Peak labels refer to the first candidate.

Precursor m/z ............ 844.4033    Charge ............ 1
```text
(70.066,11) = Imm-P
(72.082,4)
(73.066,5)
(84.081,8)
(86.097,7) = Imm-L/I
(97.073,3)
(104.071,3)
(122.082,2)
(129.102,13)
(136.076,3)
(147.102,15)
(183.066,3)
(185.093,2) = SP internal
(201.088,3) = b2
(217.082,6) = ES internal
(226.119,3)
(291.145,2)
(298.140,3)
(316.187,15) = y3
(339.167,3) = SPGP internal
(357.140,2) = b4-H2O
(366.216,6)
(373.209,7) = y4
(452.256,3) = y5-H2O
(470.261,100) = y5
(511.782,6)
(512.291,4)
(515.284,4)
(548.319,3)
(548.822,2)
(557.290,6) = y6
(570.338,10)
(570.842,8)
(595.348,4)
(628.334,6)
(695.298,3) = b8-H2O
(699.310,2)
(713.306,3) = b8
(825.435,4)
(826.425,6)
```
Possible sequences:
#1 AESSPGPSL (0.99)
Elemental formula: C35H57N9O15; Monoisotopic mass: 843.3974 Da; Intensity explained: 57%; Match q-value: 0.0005; Taxon: Homo sapiens; Precursor neutral mass: 843.396 Da; Residues whose order the peaks leave open: A1-E2, P7-S8

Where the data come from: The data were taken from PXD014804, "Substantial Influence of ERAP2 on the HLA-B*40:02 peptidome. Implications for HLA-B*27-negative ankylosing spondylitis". The biological source of the sample is Homo sapiens. HLA class I peptides immunopurified from 1x10^9 cells with W6/32 antibody, eluted with 1% TFA, 5 kDa filtered; Reprosil C18-Aqua capillary column, 180 min 7-40% acetonitrile gradient, Q Exactive Plus data-dependent MS/MS. Experimental condition: strain: HMy2.C1R transfected with HLA-B*40:02; material: B lymphoblastoid cells; extract: HLA class I-bound peptides (W6/32 immunoaffinity, acid elution). No digest: the peptides were measured without adding a protease. Peptides were fragmented with HCD.